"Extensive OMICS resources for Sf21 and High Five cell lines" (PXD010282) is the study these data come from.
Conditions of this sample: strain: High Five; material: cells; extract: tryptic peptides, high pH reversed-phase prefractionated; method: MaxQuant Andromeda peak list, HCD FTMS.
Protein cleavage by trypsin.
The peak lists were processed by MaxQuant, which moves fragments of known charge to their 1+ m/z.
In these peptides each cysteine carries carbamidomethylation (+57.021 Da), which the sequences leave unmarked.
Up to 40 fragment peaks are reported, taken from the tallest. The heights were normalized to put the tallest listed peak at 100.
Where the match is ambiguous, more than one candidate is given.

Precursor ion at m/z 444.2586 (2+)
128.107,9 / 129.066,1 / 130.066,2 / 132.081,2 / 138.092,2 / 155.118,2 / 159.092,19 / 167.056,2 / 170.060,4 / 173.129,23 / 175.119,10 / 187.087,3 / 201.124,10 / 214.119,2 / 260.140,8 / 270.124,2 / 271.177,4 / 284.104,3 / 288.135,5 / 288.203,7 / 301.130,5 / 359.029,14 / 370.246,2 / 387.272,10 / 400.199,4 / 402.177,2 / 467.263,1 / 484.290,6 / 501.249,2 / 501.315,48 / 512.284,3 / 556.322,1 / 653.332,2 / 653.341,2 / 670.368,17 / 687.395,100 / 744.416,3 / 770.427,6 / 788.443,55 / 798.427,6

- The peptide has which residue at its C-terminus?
  R = arginine.

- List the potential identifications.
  {"VTWNVIR": "99%"}

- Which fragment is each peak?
  159.092	Imm-W
173.129	a2
175.119	y1
201.124	b2
214.119	int. NV
260.140	int. TW-CO
270.124	int. TW-H2O
271.177	y2-NH3
288.135	int. TW
288.203	y2
301.130	int. WN
370.246	y3-NH3
387.272	y3
400.199	int. WNV
402.177	int. TWN
484.290	y4-NH3
501.249	b4
501.315	y4
670.368	y5-NH3
687.395	y5
770.427	y6-H2O
788.443	y6

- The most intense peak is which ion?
  m/z 687.395: y5, the last 5 residues (WNVIR), charge 1+.

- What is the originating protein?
  H(+)-transporting two-sector ATPase (LOC118267501, A0A9R0D243, Spodoptera frugiperda), residues 564 to 570; number of other genes with the same peptide: 2.